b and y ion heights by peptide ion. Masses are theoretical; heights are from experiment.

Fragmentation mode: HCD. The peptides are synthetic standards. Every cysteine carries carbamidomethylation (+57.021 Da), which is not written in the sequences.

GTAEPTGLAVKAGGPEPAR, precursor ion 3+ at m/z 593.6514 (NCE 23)
159.076 = 3 (b2); 175.119 = 1 (y1); 230.114 = 1 (b3); 285.156 = 1 (y5^2+); 313.666 = 1 (y6^2+); 342.177 = 1 (y7^2+); 343.209 = 1 (y3); 359.156 = 13 (b4)
377.696 = 1 (y8^2+); 441.743 = 1 (y9^2+); 456.209 = 1 (b5); 491.277 = 1 (y10^2+); 526.796 = 4 (y11^2+); 548.803 = 1 (b12^2+); 557.257 = 1 (b6); 569.304 = 1 (y5)
577.314 = 1 (b13^2+); 583.338 = 1 (y12^2+); 605.825 = 1 (b14^2+); 611.849 = 3 (y13^2+); 614.278 = 1 (b7); 626.326 = 1 (y6); 662.373 = 3 (y14^2+); 683.347 = 1 (y7)
710.899 = 100 (y15^2+); 727.362 = 1 (b8); 754.384 = 1 (y8); 775.420 = 11 (y16^2+); 798.399 = 1 (b9); 810.939 = 17 (y17^2+); 882.479 = 1 (y9); 897.468 = 1 (b10)
981.548 = 1 (y10); 1052.585 = 1 (y11)

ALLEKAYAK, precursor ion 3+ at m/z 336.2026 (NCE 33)
147.113 = 99 (y1); 185.128 = 27 (b2); 218.150 = 75 (y2); 290.676 = 5 (y5^2+); 298.213 = 3 (b3); 355.198 = 4 (y6^2+); 381.213 = 77 (y3); 411.740 = 13 (y7^2+)
452.250 = 100 (y4); 580.345 = 79 (y5); 709.388 = 68 (y6); 822.472 = 10 (y7)

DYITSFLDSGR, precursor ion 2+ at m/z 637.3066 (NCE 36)
175.119 = 9 (y1); 232.140 = 4 (y2); 274.145 = 1 (y5^2+); 279.098 = 71 (b2); 319.172 = 66 (y3); 347.680 = 1 (y6^2+); 392.182 = 7 (b3); 434.199 = 19 (y4)
493.229 = 4 (b4); 547.283 = 22 (y5); 694.352 = 27 (y6); 781.384 = 56 (y7); 840.414 = 1 (b7); 882.432 = 100 (y8); 995.516 = 23 (y9)

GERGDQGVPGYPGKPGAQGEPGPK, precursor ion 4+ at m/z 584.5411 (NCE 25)
187.071 = 1 (b2); 350.654 = 4 (b7^2+); 398.240 = 5 (y4); 400.188 = 7 (b8^2+); 400.194 = 7 (b4); 407.219 = 2 (y13^3+); 448.715 = 1 (b9^2+); 461.574 = 1 (y14^3+)
469.241 = 1 (y10^2+); 512.932 = 100 (y16^3+); 515.221 = 2 (b5); 558.757 = 3 (b11^2+); 561.799 = 1 (y12^2+); 584.304 = 70 (y6); 584.620 = 12 (b18^3+); 610.325 = 36 (y13^2+)
643.279 = 2 (b6); 691.857 = 5 (y14^2+); 700.301 = 21 (b7); 712.362 = 1 (y7); 720.367 = 8 (y15^2+); 768.894 = 90 (y16^2+); 799.369 = 41 (b8); 937.474 = 5 (y10)
953.444 = 1 (b10); 1139.564 = 1 (y23^2+); 1219.643 = 1 (y13)

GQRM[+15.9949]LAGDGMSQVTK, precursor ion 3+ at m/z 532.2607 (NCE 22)
147.113 = 14 (y1); 186.087 = 7 (b2); 248.160 = 5 (y2); 301.658 = 17 (b5^2+); 337.176 = 61 (b6^2+); 347.229 = 5 (y3); 365.687 = 12 (b7^2+); 375.694 = 5 (y7^2+)
423.200 = 35 (b8^2+); 451.711 = 14 (b9^2+); 461.719 = 7 (y9^2+); 497.237 = 12 (y10^2+); 562.320 = 55 (y5); 602.308 = 20 (b5); 673.345 = 23 (b6); 693.360 = 23 (y6)
705.347 = 24 (y13^2+); 730.366 = 12 (b7); 750.381 = 44 (y7); 769.377 = 29 (y14^2+); 865.408 = 22 (y8); 922.430 = 100 (y9); 993.467 = 15 (y10)

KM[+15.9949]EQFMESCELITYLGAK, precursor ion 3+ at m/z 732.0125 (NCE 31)
147.113 = 21 (y1); 218.150 = 5 (y2); 275.171 = 40 (y3); 388.255 = 33 (y4); 470.699 = 6 (b7^2+); 533.239 = 11 (b4); 551.319 = 29 (y5); 652.366 = 97 (y6)
680.307 = 36 (b5); 765.451 = 100 (y7); 811.348 = 29 (b6); 878.535 = 51 (y8); 940.390 = 21 (b7); 1007.577 = 48 (y9); 1027.422 = 8 (b8); 1167.608 = 10 (y10)

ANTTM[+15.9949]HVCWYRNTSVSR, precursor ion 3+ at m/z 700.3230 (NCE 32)
175.119 = 13 (y1); 186.087 = 35 (b2); 287.135 = 13 (b3); 410.225 = 4 (y7^2+); 448.251 = 3 (y4); 491.757 = 8 (y8^2+); 584.797 = 13 (y9^2+); 663.342 = 9 (y6)
664.812 = 62 (y10^2+); 672.277 = 3 (b6); 714.346 = 62 (y11^2+); 771.345 = 3 (b7); 782.875 = 100 (y12^2+); 856.393 = 32 (y13^2+); 906.917 = 37 (y14^2+); 957.441 = 29 (y15^2+)

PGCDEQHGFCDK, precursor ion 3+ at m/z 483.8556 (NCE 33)
147.113 = 30 (y1); 155.081 = 22 (b2); 262.140 = 17 (y2); 315.112 = 11 (b3); 382.163 = 23 (y6^2+); 412.653 = 13 (b7^2+); 422.170 = 18 (y3); 430.139 = 22 (b4)
441.164 = 8 (b8^2+); 510.714 = 7 (y8^2+); 559.182 = 11 (b5); 568.227 = 13 (y9^2+); 569.239 = 14 (y4); 626.260 = 64 (y5); 648.243 = 23 (y10^2+); 652.227 = 10 (b11^2+)
676.753 = 100 (y11^2+); 687.240 = 10 (b6); 763.319 = 23 (y6); 891.378 = 4 (y7); 1135.447 = 6 (y9)

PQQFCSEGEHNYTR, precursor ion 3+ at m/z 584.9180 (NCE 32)
175.119 = 48 (y1); 226.119 = 100 (b2); 276.167 = 15 (y2); 345.670 = 30 (y5^2+); 438.702 = 29 (y7^2+); 439.230 = 20 (y3); 546.739 = 25 (y9^2+); 553.273 = 75 (y4)
626.754 = 55 (y10^2+); 690.332 = 31 (y5); 700.288 = 38 (y11^2+); 764.318 = 27 (y12^2+); 876.396 = 48 (y7); 1092.470 = 29 (y9); 1252.501 = 31 (y10)

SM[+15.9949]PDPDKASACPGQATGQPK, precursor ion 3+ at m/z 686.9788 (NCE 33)
147.113 = 3 (y1); 235.075 = 54 (b2); 244.166 = 43 (y2); 372.224 = 1 (y3); 429.246 = 12 (y4); 442.235 = 42 (y9^2+); 447.154 = 3 (b4); 522.251 = 9 (y10^2+)
530.293 = 20 (y5); 588.737 = 1 (b11^2+); 601.330 = 31 (y6); 700.851 = 13 (y14^2+); 729.389 = 11 (y7); 758.365 = 3 (y15^2+); 786.410 = 23 (y8); 806.891 = 80 (y16^2+)
864.404 = 8 (y17^2+); 883.463 = 100 (y9); 912.931 = 75 (y18^2+); 945.398 = 1 (b9); 1016.435 = 5 (b10); 1043.494 = 15 (y10); 1114.531 = 8 (y11); 1176.466 = 6 (b11)
1201.563 = 19 (y12); 1272.600 = 13 (y13)

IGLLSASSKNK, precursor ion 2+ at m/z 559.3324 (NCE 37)
147.113 = 6 (y1); 171.113 = 34 (b2); 261.156 = 18 (y2); 284.197 = 54 (b3); 317.680 = 1 (y6^2+); 361.196 = 5 (y7^2+); 389.251 = 10 (y3); 397.281 = 1 (b4)
417.738 = 8 (y8^2+); 474.280 = 3 (y9^2+); 476.283 = 12 (y4); 502.790 = 10 (y10^2+); 563.315 = 25 (y5); 634.352 = 29 (y6); 721.384 = 100 (y7); 834.468 = 47 (y8)
947.552 = 6 (y9); 971.552 = 1 (b10); 1004.573 = 24 (y10)

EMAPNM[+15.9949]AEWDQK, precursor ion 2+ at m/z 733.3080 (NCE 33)
147.113 = 17 (y1); 261.090 = 50 (b2); 275.171 = 41 (y2); 332.127 = 6 (b3); 390.198 = 23 (y3); 519.221 = 6 (y8^2+); 567.748 = 100 (y9^2+); 576.278 = 36 (y4)
603.266 = 23 (y10^2+); 705.320 = 23 (y5); 761.296 = 1 (b7); 776.357 = 35 (y6); 923.393 = 17 (y7); 1037.436 = 25 (y8); 1134.488 = 45 (y9); 1205.526 = 10 (y10)

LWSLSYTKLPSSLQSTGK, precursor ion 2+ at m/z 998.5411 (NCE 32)
147.113 = 5 (y1); 204.134 = 14 (y2); 300.171 = 30 (b2); 305.182 = 15 (y3); 387.203 = 26 (b3); 392.214 = 23 (y4); 500.287 = 2 (b4); 520.273 = 11 (y5)
573.330 = 1 (y11^2+); 587.319 = 4 (b5); 623.854 = 1 (y12^2+); 633.357 = 5 (y6); 705.385 = 2 (y13^2+); 720.389 = 6 (y7); 748.901 = 3 (y14^2+); 750.382 = 2 (b6)
805.443 = 5 (y15^2+); 807.421 = 5 (y8); 848.959 = 15 (y16^2+); 851.430 = 3 (b7); 904.473 = 100 (y9); 941.999 = 5 (y17^2+); 979.525 = 6 (b8); 1017.557 = 32 (y10)
1092.609 = 20 (b9); 1145.652 = 16 (y11); 1246.700 = 20 (y12); 1276.694 = 1 (b11); 1363.726 = 1 (b12); 1409.763 = 11 (y13); 1476.810 = 2 (b13); 1496.796 = 15 (y14)
1604.868 = 2 (b14); 1609.880 = 3 (y15); 1696.912 = 7 (y16)